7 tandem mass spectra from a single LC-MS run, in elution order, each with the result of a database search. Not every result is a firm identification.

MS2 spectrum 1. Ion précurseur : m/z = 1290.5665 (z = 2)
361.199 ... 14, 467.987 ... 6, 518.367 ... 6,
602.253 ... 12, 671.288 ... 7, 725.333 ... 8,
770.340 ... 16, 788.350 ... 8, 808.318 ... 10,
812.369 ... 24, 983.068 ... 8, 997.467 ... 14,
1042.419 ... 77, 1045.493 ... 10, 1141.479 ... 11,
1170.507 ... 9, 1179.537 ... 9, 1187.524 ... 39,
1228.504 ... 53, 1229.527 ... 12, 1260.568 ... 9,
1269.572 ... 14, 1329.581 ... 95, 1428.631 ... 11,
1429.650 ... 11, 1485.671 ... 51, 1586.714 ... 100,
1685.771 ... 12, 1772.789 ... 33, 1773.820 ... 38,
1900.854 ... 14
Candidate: [+43.0058]-YGSGSGQQSVTGVTSVDDSNSYWR (high, 99%)
Annotated peaks:
361.199 ... 14 y2, 467.987 ... 6 ?, 518.367 ... 6 ?,
602.253 ... 12 ?, 671.288 ... 7 ?, 725.333 ... 8 y5,
770.340 ... 16 ?, 788.350 ... 8 ?, 808.318 ... 10 b8,
812.369 ... 24 y6, 983.068 ... 8 ?, 997.467 ... 14 ?,
1042.419 ... 77 y8, 1045.493 ... 10 ?, 1141.479 ... 11 y9,
1170.507 ... 9 ?, 1179.537 ... 9 ?, 1187.524 ... 39 y23++,
1228.504 ... 53 y10, 1229.527 ... 12 ?, 1260.568 ... 9 ?,
1269.572 ... 14 ?, 1329.581 ... 95 y11, 1428.631 ... 11 y12,
1429.650 ... 11 ?, 1485.671 ... 51 y13, 1586.714 ... 100 y14,
1685.771 ... 12 y15, 1772.789 ... 33 y16, 1773.820 ... 38 ?,
1900.854 ... 14 y17

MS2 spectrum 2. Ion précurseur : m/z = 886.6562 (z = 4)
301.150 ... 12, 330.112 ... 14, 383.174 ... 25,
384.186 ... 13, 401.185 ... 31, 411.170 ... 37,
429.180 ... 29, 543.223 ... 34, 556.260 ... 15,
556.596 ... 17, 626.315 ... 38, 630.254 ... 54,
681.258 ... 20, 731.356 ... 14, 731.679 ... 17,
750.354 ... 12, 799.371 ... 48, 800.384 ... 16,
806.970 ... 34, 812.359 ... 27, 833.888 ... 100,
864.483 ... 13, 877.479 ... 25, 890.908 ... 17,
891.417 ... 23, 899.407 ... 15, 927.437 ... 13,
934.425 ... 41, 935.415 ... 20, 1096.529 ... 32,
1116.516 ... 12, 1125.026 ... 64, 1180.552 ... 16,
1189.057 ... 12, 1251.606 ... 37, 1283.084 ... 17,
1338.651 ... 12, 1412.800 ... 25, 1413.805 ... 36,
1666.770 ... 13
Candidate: QMSVNSSIMGMQGPNLSNPC[+57.0215]ASPQVQPMHSEAK at M+1 (fairly high, 90%)
Annotated peaks:
301.150 ... 12 int(SVN), 330.112 ... 14 b3-NH3, 383.174 ... 25 ?,
384.186 ... 13 int(ASPQ), 401.185 ... 31 ?, 411.170 ... 37 ?,
429.180 ... 29 b4-NH3, 543.223 ... 34 b5-NH3, 556.260 ... 15 y15+++,
556.596 ... 17 y15+++ isotope, 626.315 ... 38 y11++, 630.254 ... 54 b6-NH3,
681.258 ... 20 ?, 731.356 ... 14 ?, 731.679 ... 17 ?,
750.354 ... 12 y21+++, 799.371 ... 48 y7, 800.384 ... 16 ?,
806.970 ... 34 ?, 812.359 ... 27 ?, 833.888 ... 100 y15++,
864.483 ... 13 ?, 877.479 ... 25 ?, 890.908 ... 17 y16++,
891.417 ... 23 y16++ isotope, 899.407 ... 15 y25+++, 927.437 ... 13 y8,
934.425 ... 41 y17++, 935.415 ... 20 ?, 1096.529 ... 32 ?,
1116.516 ... 12 y21-NH3++, 1125.026 ... 64 y21++, 1180.552 ... 16 y22-NH3++,
1189.057 ... 12 y22++, 1251.606 ... 37 y11, 1283.084 ... 17 y24++,
1338.651 ... 12 y12, 1412.800 ... 25 ?, 1413.805 ... 36 ?,
1666.770 ... 13 y15

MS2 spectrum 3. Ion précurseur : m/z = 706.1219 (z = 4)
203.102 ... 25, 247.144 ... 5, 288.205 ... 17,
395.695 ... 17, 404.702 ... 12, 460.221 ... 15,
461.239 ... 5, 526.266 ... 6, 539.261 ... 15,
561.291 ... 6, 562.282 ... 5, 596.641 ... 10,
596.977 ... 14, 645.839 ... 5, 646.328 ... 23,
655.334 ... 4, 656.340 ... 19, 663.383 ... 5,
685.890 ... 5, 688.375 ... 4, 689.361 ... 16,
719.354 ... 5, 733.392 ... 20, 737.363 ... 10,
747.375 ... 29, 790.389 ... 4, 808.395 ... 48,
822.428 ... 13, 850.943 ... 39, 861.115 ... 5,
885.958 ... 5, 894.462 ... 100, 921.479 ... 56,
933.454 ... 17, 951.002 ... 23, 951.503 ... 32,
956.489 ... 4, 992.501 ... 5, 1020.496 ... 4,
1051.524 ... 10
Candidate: [+43.0058]-TVAHSPTALISGGTDTHLVFRPLMEK (fairly high, 90%)
Annotated peaks:
203.102 ... 25 ?, 247.144 ... 5 int(VF), 288.205 ... 17 ?,
395.695 ... 17 b8-H2O++, 404.702 ... 12 b8++, 460.221 ... 15 ?,
461.239 ... 5 b9++, 526.266 ... 6 ?, 539.261 ... 15 b5,
561.291 ... 6 b11++, 562.282 ... 5 ?, 596.641 ... 10 y16+++,
596.977 ... 14 y16+++ isotope, 645.839 ... 5 ?, 646.328 ... 23 ?,
655.334 ... 4 ?, 656.340 ... 19 ?, 663.383 ... 5 ?,
685.890 ... 5 y11++, 688.375 ... 4 ?, 689.361 ... 16 ?,
719.354 ... 5 b7-H2O, 733.392 ... 20 ?, 737.363 ... 10 b7,
747.375 ... 29 ?, 790.389 ... 4 b8-H2O, 808.395 ... 48 b8,
822.428 ... 13 y14++, 850.943 ... 39 y15++, 861.115 ... 5 ?,
885.958 ... 5 y16-NH3++, 894.462 ... 100 y16++, 921.479 ... 56 b9,
933.454 ... 17 ?, 951.002 ... 23 y17++, 951.503 ... 32 b19++,
956.489 ... 4 ?, 992.501 ... 5 ?, 1020.496 ... 4 ?,
1051.524 ... 10 ?

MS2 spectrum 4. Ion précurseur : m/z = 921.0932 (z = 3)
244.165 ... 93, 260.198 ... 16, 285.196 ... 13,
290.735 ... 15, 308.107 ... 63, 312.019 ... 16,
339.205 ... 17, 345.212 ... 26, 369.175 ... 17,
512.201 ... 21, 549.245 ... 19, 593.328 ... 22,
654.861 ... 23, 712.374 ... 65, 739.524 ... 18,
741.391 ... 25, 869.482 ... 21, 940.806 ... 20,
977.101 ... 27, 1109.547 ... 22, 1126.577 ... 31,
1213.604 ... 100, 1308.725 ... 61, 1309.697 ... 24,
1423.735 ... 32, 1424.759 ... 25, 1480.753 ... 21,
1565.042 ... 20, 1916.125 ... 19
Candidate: FC[+57.0215]IQAC[+57.0215]NEAGEGPLSQEYIFTTPK at M+1 (fairly high, 90%)
Annotated peaks:
244.165 ... 93 y2, 260.198 ... 16 ?, 285.196 ... 13 ?,
290.735 ... 15 ?, 308.107 ... 63 b2, 312.019 ... 16 ?,
339.205 ... 17 ?, 345.212 ... 26 y3, 369.175 ... 17 ?,
512.201 ... 21 ?, 549.245 ... 19 b4, 593.328 ... 22 y5,
654.861 ... 23 ?, 712.374 ... 65 y12++, 739.524 ... 18 ?,
741.391 ... 25 ?, 869.482 ... 21 y7, 940.806 ... 20 ?,
977.101 ... 27 ?, 1109.547 ... 22 y9-NH3, 1126.577 ... 31 y9,
1213.604 ... 100 y10, 1308.725 ... 61 ?, 1309.697 ... 24 ?,
1423.735 ... 32 y12, 1424.759 ... 25 ?, 1480.753 ... 21 y13,
1565.042 ... 20 ?, 1916.125 ... 19 ?

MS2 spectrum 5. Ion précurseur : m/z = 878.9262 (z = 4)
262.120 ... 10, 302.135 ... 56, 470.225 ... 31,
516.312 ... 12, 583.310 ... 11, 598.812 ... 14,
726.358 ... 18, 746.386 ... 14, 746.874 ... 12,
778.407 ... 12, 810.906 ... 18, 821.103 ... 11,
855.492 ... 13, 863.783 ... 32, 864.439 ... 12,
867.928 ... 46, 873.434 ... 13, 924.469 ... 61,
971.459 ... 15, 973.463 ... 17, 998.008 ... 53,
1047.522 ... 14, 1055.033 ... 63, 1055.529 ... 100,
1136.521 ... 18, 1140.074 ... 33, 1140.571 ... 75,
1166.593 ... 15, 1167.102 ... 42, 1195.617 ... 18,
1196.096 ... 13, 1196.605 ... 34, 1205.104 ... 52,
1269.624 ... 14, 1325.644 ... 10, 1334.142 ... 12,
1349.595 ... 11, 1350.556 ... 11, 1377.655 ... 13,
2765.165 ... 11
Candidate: TEALSVSASEEEGLN[+0.9840]FLNEYDETKPELPSGKK (fairly high, 90%)
Annotated peaks:
262.120 ... 10 ?, 302.135 ... 56 b3, 470.225 ... 31 ?,
516.312 ... 12 y5, 583.310 ... 11 b6-H2O, 598.812 ... 14 ?,
726.358 ... 18 ?, 746.386 ... 14 y13++, 746.874 ... 12 ?,
778.407 ... 12 ?, 810.906 ... 18 y14++, 821.103 ... 11 ?,
855.492 ... 13 y8, 863.783 ... 32 ?, 864.439 ... 12 ?,
867.928 ... 46 y15++, 873.434 ... 13 ?, 924.469 ... 61 y16++,
971.459 ... 15 y26+++, 973.463 ... 17 ?, 998.008 ... 53 y17++,
1047.522 ... 14 ?, 1055.033 ... 63 ?, 1055.529 ... 100 y18++,
1136.521 ... 18 ?, 1140.074 ... 33 ?, 1140.571 ... 75 y20++,
1166.593 ... 15 ?, 1167.102 ... 42 ?, 1195.617 ... 18 ?,
1196.096 ... 13 y21-H2O++, 1196.605 ... 34 y21-H2O++ isotope, 1205.104 ... 52 y21++,
1269.624 ... 14 y22++, 1325.644 ... 10 y23-NH3++, 1334.142 ... 12 y23++,
1349.595 ... 11 ?, 1350.556 ... 11 ?, 1377.655 ... 13 y24++,
2765.165 ... 11 ?

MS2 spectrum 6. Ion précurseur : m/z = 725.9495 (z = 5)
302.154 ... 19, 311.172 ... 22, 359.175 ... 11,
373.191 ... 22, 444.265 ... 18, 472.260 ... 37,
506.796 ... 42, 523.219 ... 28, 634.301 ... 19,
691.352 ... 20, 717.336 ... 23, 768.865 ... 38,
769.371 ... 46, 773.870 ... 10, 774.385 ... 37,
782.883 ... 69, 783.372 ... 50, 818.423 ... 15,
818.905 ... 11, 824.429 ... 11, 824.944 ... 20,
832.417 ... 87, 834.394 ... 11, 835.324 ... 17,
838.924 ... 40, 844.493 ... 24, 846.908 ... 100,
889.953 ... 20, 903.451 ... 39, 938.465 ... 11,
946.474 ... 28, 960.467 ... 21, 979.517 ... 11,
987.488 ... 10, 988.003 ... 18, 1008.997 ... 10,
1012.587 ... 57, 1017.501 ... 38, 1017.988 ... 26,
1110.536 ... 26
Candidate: MGIAVPESFMNEVSVNNLGVDFENHTHHITSAK at M+1 (low, 60%); else MGIAVPESFMN[+0.9840]EVSVNNLGVDFENHTHHITSAK (very low, 20%); else MGIAVPESFMNEVSVN[+0.9840]NLGVDFENHTHHITSAK (very low, 5%)
Annotated peaks, taking the likeliest candidate:
302.154 ... 19 b3, 311.172 ... 22 ?, 359.175 ... 11 ?,
373.191 ... 22 b4, 444.265 ... 18 a5, 472.260 ... 37 b5,
506.796 ... 42 ?, 523.219 ... 28 ?, 634.301 ... 19 ?,
691.352 ... 20 ?, 717.336 ... 23 ?, 768.865 ... 38 y13++,
769.371 ... 46 y13++ isotope, 773.870 ... 10 ?, 774.385 ... 37 ?,
782.883 ... 69 ?, 783.372 ... 50 ?, 818.423 ... 15 ?,
818.905 ... 11 ?, 824.429 ... 11 ?, 824.944 ... 20 ?,
832.417 ... 87 ?, 834.394 ... 11 ?, 835.324 ... 17 ?,
838.924 ... 40 ?, 844.493 ... 24 ?, 846.908 ... 100 y15++,
889.953 ... 20 ?, 903.451 ... 39 y16++, 938.465 ... 11 ?,
946.474 ... 28 ?, 960.467 ... 21 y17++, 979.517 ... 11 ?,
987.488 ... 10 ?, 988.003 ... 18 ?, 1008.997 ... 10 ?,
1012.587 ... 57 ?, 1017.501 ... 38 y18++, 1017.988 ... 26 ?,
1110.536 ... 26 y20++

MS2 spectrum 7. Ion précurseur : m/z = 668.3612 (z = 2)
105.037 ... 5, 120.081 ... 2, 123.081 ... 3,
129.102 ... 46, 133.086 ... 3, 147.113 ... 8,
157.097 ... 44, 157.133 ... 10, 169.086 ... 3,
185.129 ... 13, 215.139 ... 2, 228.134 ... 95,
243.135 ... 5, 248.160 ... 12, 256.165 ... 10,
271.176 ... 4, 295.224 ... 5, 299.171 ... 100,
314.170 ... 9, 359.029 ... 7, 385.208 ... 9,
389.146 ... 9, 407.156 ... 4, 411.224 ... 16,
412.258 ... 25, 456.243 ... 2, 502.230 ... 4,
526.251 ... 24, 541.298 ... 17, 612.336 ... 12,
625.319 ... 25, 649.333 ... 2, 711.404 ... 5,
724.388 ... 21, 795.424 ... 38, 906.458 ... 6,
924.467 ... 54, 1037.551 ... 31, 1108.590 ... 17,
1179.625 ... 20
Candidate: [+43.0058]-IAALEAVVDYTK (high, 99%)
Annotated peaks:
105.037 ... 5 ?, 120.081 ... 2 ?, 123.081 ... 3 ?,
129.102 ... 46 a1, 133.086 ... 3 ?, 147.113 ... 8 y1,
157.097 ... 44 b1, 157.133 ... 10 int(AL-CO), 169.086 ... 3 ?,
185.129 ... 13 int(AL), 215.139 ... 2 int(LE-CO), 228.134 ... 95 b2,
243.135 ... 5 int(LE), 248.160 ... 12 y2, 256.165 ... 10 int(AAL),
271.176 ... 4 a3, 295.224 ... 5 ?, 299.171 ... 100 b3,
314.170 ... 9 int(ALE), 359.029 ... 7 ?, 385.208 ... 9 int(AALE),
389.146 ... 9 ?, 407.156 ... 4 ?, 411.224 ... 16 y3,
412.258 ... 25 b4, 456.243 ... 2 ?, 502.230 ... 4 ?,
526.251 ... 24 y4, 541.298 ... 17 b5, 612.336 ... 12 b6,
625.319 ... 25 y5, 649.333 ... 2 ?, 711.404 ... 5 b7,
724.388 ... 21 y6, 795.424 ... 38 y7, 906.458 ... 6 y8-H2O,
924.467 ... 54 y8, 1037.551 ... 31 y9, 1108.590 ... 17 y10,
1179.625 ... 20 y11

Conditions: The biological material was derived from Homo sapiens. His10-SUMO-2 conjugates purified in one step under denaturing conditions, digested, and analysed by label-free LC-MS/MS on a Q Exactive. Experimental condition: strain: U2OS; extract: His10-SUMO-2 conjugate purification (denaturing). The digesting enzyme was trypsin. Which fragmentation method? HCD.